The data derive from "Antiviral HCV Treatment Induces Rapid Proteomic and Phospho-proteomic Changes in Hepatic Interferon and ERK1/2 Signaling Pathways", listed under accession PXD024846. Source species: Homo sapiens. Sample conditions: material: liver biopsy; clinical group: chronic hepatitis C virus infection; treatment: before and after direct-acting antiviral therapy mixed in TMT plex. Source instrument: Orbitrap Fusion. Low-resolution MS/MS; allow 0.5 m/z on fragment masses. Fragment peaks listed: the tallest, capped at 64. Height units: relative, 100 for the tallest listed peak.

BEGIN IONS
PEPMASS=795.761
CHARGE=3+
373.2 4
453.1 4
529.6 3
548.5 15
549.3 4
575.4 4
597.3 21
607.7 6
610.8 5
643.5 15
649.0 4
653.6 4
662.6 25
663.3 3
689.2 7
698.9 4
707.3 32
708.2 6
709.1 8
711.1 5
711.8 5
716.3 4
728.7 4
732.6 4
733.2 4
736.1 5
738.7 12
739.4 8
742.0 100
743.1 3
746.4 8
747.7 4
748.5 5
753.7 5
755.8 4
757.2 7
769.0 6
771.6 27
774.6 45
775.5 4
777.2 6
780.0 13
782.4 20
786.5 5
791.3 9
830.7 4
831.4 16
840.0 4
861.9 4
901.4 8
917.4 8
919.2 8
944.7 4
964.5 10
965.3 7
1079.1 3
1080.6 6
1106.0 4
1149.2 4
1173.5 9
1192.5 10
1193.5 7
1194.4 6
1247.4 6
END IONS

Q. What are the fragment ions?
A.
- y4, 707.3
- y7, 964.5
- y9, 1192.5
- b3-H3PO4, 453.1
- b7-H3PO4++, 548.5
- b9-H3PO4++, 662.6
- b12-H3PO4++, 791.3
- b7++ or y9++, 597.3
- y4 iso1, 708.2

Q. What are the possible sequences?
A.
1) [TMT6plex]-GPS[Phospho]LK[TMT6plex]GDLDASVPSM[Oxidation]K[TMT6plex] 98%

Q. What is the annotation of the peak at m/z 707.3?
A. At m/z 707.3: y4, corresponding to the last 4 residues (PSMK), charge 1+.

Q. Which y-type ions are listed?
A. y4, y7 and y9.

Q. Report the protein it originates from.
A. Neuroblast differentiation-associated protein AHNAK (AHNAK, Q09666), residues 5308 to 5323.